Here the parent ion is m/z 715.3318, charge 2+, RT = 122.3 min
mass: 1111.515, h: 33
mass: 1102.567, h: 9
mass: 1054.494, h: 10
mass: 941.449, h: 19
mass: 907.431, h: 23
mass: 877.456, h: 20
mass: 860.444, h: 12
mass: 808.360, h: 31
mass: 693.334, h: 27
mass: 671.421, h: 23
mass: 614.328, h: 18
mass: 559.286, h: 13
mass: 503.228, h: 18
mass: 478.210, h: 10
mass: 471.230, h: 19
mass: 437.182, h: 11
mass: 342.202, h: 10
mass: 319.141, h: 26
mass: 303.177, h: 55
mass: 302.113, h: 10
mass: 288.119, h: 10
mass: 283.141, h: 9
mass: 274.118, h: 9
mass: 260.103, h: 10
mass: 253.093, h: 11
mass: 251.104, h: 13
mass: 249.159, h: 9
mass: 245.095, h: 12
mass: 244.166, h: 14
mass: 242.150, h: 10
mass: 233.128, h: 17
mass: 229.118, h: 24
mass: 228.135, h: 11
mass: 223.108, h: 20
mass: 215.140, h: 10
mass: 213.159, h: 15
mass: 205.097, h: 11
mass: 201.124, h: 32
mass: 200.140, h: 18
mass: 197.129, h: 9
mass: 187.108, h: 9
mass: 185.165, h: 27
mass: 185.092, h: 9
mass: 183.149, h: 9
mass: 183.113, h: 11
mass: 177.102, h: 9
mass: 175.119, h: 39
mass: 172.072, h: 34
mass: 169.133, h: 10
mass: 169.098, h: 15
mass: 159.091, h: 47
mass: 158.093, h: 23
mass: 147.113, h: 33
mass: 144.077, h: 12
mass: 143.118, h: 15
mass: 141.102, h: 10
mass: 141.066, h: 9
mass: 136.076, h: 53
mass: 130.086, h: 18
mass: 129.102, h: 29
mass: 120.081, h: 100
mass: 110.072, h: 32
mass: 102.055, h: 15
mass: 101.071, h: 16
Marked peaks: 175.12: y1 +R, 303.18: y2 +Q, 693.33: y5 +FQD, 808.36: y6 +D, 907.43: y7 +V, 1054.49: y8 +F, 1111.52: y9 +G, 172.07: b2 +NG, 319.14: b3 +F, 158.09: y1-NH3, 302.11: b3-NH3, 144.08: a2, 101.07: imm Q, 120.08: imm F
Candidate peptides:
#1 NGFGFVDFQDQR (99%)
PTMs: none
Elemental formula: C64H88N18O20
Monoisotopic mass: 1428.6422 Da
Precursor mass error: +4.8 ppm
Intensity explained: 35%
Bond coverage: 8 of 11
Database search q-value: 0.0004
From protein: Probable splicing factor, arginine/serine-rich 2 (rsp-2, Q23120)
Residues: 35-46
Stretches of unproven order: N1-G2, F8-D10

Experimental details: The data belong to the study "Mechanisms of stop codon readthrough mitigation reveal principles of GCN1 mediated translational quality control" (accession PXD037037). Species listed for the study: Caenorhabditis elegans and Homo sapiens. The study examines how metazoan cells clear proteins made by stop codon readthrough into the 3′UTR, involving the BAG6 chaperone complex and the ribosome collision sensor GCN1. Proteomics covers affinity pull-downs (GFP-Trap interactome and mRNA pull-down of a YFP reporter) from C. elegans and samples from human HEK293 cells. The protease here was trypsin. The instrument in this experiment was Q Exactive HF; ions were fragmented by HCD.